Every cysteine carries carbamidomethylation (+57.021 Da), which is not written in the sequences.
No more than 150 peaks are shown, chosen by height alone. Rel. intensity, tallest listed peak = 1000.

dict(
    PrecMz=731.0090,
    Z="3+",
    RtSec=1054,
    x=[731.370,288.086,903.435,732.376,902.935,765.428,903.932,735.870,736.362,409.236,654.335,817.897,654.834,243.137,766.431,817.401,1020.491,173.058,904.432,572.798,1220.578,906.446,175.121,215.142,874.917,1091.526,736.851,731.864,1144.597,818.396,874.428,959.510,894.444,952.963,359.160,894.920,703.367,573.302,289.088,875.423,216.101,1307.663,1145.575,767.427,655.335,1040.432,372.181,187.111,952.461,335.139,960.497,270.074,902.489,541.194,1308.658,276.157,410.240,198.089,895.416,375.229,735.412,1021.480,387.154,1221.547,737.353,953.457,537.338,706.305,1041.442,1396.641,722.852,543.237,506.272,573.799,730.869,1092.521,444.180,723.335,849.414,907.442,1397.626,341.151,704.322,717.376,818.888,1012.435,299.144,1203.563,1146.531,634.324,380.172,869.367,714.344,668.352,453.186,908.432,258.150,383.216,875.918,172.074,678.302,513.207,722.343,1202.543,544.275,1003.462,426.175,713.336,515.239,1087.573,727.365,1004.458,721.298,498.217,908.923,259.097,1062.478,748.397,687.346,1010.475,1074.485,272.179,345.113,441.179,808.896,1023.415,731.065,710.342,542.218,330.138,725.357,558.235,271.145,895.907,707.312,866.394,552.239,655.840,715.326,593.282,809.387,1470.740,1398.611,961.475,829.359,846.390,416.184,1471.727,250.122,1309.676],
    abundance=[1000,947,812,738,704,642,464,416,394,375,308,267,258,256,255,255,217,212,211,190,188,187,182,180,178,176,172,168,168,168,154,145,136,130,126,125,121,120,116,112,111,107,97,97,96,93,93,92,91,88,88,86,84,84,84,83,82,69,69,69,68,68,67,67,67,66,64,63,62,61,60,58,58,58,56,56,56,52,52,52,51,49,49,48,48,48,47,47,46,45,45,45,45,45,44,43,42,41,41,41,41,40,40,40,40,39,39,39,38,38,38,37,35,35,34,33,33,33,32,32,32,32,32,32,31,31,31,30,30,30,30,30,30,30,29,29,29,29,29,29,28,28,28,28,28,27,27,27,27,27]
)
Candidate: DGDVGNYYYGQGHPMKPHR (secure)
Modified residues: none
Chemical formula: C96H135N29O29S
Calculated monoisotopic mass: 2189.9701 Da
Mass error: +16.0 ppm
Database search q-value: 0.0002
Protein: Histone deacetylase 1 (HDAC1, Q13547)
Location: 16-34
Observed mass: 2190.005 Da
Cleavage: one end was not made by the enzyme
Peaks accounted for: 172.074 GN internal, 173.058 b2, 175.121 y1, 270.074 b3-H2O, 271.145 VGN internal, 288.086 b3, 289.088 b3 isotope, 335.139 GNY internal, 359.160 a4, 380.172 GQGH internal, 383.216 y6^2, 387.154 b4, 409.236 y3, 410.240 y3 isotope, 416.184 a5, 426.175 b5-H2O, 441.179 NYY internal, 444.180 b5, 537.338 y4, 541.194 b6-NH3, 572.798 y10^2, 573.302 y10^2 isotope, 573.799 y10^2 2nd isotope, 654.335 y11^2, 654.834 y11^2 isotope, 655.335 y11^2 2nd isotope, 655.840 y11^2 3rd isotope, 721.298 b7, 727.365 y12-NH3^2, 735.870 y12^2, 748.397 y6-NH3, 765.428 y6, 766.431 y6 isotope, 808.896 y13-NH3^2, 817.401 y13^2, 817.897 y13^2 isotope, 818.396 y13^2 2nd isotope, 874.428 y14^2, 902.489 y7, 902.935 y15^2, 903.435 y15^2 isotope, 903.932 y15^2 2nd isotope, 904.432 y15^2 3rd isotope, 952.461 y16^2, 952.963 y16^2 isotope, 953.457 y16^2 2nd isotope, 959.510 y8, 1087.573 y9, 1144.597 y10, 1307.663 y11, 1308.658 y11 isotope, 1470.740 y12

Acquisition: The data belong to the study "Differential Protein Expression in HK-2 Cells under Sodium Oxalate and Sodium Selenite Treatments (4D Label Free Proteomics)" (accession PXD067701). The origin of the sample is Homo sapiens. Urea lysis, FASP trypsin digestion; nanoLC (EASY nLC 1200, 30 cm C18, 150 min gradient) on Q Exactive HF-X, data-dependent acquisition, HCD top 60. Experimental condition: strain: HK-2; material: cells; treatment: sodium oxalate. Proteolytic enzyme: trypsin. Fragmentation was carried out by HCD.